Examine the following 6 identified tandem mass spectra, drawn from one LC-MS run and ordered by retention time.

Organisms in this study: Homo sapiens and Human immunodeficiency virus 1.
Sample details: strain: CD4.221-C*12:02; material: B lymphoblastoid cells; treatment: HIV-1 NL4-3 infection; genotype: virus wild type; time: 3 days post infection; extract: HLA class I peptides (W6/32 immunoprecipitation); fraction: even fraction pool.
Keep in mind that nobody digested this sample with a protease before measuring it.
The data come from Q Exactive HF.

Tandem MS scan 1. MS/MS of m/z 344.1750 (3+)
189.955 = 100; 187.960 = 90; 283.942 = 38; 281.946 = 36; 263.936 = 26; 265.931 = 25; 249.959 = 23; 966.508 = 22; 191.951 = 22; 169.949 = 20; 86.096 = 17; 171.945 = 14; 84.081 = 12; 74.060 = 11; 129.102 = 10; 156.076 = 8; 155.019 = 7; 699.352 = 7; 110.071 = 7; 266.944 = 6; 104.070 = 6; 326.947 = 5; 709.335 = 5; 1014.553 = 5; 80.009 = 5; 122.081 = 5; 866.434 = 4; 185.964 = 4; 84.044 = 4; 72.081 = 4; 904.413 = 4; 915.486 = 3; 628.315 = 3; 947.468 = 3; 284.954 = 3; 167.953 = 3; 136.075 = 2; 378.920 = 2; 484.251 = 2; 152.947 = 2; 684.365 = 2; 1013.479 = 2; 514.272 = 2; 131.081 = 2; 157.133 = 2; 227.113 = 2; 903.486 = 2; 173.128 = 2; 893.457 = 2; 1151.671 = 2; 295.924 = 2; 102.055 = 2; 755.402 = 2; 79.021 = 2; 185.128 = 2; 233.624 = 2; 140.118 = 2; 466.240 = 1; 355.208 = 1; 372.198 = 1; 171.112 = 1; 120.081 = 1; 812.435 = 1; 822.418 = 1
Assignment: M[Oxidation]AIANTRTH
Chance of being right: 90%
Fragment ions:
| m/z | ion |
|---|---|
| 74.06 | immonium T |
| 86.10 | immonium L/I |
| 110.07 | immonium H |
| 156.08 | y1 |
| 514.27 | y4 |
| 628.32 | y5 |
| 699.35 | y6 |
| 812.44 | y7 |

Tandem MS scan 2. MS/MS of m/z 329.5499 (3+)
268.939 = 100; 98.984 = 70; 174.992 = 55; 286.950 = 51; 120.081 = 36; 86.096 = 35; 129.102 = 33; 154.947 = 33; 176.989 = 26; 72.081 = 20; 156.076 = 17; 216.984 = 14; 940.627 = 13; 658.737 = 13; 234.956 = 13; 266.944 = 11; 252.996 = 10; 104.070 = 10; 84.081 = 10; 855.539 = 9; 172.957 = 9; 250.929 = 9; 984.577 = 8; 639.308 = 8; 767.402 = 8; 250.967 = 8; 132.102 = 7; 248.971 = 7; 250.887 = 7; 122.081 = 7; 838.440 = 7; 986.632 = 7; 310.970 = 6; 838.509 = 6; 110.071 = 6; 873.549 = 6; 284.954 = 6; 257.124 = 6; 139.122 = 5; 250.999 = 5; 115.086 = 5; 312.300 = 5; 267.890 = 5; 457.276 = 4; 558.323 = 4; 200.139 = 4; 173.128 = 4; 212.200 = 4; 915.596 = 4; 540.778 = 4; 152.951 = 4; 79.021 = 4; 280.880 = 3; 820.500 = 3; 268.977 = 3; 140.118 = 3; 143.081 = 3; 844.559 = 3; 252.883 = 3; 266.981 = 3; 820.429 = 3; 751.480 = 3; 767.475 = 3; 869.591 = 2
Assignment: AAKKKLQSL
Chance of being right: 90%
Fragment ions:
| m/z | ion |
|---|---|
| 84.08 | immonium K-NH3 |
| 86.10 | immonium L/I |
| 115.09 | a2 |
| 132.10 | y1 |
| 143.08 | b2 |
| 200.14 | b4^2 |
| 751.48 | b7-NH3 |
| 838.51 | b8-NH3 |
| 844.56 | y7 |
| 855.54 | b8 |
| 915.60 | y8 |
| 986.63 | precursor |

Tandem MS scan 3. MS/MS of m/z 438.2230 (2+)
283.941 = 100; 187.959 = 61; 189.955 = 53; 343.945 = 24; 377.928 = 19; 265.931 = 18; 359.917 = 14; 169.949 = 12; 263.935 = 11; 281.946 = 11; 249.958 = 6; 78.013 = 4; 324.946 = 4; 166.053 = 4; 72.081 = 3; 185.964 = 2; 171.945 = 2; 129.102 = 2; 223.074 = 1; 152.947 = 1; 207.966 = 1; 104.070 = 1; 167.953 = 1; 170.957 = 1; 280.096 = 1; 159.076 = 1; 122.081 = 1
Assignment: RAAPVTGGM[Oxidation]
Chance of being right: 90%
Fragment ions:
| m/z | ion |
|---|---|
| 72.08 | immonium V |
| 159.08 | y2-CH4SO |
| 166.05 | y1 |
| 223.07 | y2 |
| 280.10 | y3 |

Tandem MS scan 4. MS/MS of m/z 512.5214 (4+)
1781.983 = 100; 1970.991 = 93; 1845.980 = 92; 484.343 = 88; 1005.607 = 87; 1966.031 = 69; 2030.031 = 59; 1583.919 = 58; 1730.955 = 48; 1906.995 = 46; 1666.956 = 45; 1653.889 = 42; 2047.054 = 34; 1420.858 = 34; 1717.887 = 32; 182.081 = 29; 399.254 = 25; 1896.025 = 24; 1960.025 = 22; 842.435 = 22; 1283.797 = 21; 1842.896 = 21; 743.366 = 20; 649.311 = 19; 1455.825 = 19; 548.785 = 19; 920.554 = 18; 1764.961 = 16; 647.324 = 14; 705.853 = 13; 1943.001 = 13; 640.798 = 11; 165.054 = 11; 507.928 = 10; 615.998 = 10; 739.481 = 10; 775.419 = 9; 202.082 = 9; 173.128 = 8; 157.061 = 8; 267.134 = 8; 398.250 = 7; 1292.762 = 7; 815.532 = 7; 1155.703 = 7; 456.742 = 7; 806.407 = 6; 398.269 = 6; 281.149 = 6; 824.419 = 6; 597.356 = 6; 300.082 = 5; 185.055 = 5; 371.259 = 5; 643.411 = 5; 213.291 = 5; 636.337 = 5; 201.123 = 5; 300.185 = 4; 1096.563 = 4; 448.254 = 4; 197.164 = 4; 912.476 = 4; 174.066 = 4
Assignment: SNDM[Oxidation]YHSRALQVVRARK
Chance of being right: 90%
Fragment ions:
| m/z | ion |
|---|---|
| 185.06 | b2-NH3 |
| 202.08 | b2 |
| 300.08 | b3-NH3 |
| 616.00 | y15^3 |
| 1283.80 | y11 |
| 1420.86 | y12 |
| 1583.92 | y13 |
| 1666.96 | y14-CH4SO |
| 1730.96 | y14 |
| 1781.98 | y15-CH4SO |
| 1845.98 | y15 |
| 1896.03 | y16-CH4SO |
| 1943.00 | y16-NH3 |
| 1960.03 | y16 |
| 2047.05 | precursor |

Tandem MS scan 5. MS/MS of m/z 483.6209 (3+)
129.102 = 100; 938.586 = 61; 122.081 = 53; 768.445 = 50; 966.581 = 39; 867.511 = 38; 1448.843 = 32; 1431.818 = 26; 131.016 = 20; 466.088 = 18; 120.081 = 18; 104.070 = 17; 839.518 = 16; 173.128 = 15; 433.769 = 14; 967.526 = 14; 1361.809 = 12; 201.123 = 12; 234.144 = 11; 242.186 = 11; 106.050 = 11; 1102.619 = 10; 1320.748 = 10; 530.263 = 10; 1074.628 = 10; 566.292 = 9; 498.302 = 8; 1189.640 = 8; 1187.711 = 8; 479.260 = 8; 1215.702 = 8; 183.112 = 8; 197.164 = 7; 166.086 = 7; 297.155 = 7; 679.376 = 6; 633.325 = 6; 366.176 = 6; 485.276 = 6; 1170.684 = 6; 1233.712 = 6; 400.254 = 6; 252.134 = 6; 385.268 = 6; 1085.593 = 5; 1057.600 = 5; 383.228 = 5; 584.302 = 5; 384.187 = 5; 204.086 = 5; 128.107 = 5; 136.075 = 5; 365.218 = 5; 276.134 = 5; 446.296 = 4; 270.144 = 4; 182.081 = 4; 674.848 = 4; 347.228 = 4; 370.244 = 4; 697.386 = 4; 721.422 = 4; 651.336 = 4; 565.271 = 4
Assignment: KLQTKEFQVLKS
Chance of being right: 90%
Fragment ions:
| m/z | ion |
|---|---|
| 106.05 | y1 |
| 120.08 | immonium F |
| 234.14 | y2 |
| 242.19 | b2 |
| 347.23 | y3 |
| 370.24 | b3 |
| 446.30 | y4 |
| 721.42 | y6 |
| 1074.63 | a9 |
| 1085.59 | b9-NH3 |
| 1102.62 | b9 |
| 1187.71 | a10 |
| 1215.70 | b10 |
| 1320.75 | y11 |
| 1448.84 | precursor |

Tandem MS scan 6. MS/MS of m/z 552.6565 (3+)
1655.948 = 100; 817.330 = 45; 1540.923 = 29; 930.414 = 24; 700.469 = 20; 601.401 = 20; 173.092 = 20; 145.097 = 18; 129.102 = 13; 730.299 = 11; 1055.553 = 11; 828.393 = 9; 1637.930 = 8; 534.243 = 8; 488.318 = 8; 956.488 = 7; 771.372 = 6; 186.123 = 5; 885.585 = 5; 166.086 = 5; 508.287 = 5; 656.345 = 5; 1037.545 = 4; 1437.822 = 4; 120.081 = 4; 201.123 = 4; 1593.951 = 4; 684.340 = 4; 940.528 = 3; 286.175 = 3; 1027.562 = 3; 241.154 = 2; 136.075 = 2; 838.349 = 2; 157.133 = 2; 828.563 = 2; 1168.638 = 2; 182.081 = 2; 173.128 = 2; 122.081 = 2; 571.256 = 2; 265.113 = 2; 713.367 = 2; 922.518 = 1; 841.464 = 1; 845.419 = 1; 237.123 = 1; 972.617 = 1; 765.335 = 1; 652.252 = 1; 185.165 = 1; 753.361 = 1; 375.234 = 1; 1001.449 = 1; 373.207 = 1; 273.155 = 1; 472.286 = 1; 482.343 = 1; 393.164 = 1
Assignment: DGQRNLSGKVILRVT
Chance of being right: 99%
Fragment ions:
| m/z | ion |
|---|---|
| 201.12 | y2-H2O |
| 273.16 | int(SGK) |
| 375.23 | y3 |
| 482.34 | int(VILR) |
| 488.32 | y4 |
| 571.26 | b5 |
| 601.40 | y5 |
| 656.35 | a6 |
| 684.34 | b6 |
| 700.47 | y6 |
| 753.36 | b7-H2O |
| 771.37 | b7 |
| 828.39 | b8 |
| 828.56 | y7 |
| 885.59 | y8 |
| 956.49 | b9 |
| 972.62 | y9 |
| 1027.56 | a10 |
| 1037.55 | b10-H2O |
| 1055.55 | b10 |
| 1168.64 | b11 |
| 1437.82 | b13 |
| 1540.92 | y14 |
| 1655.95 | precursor |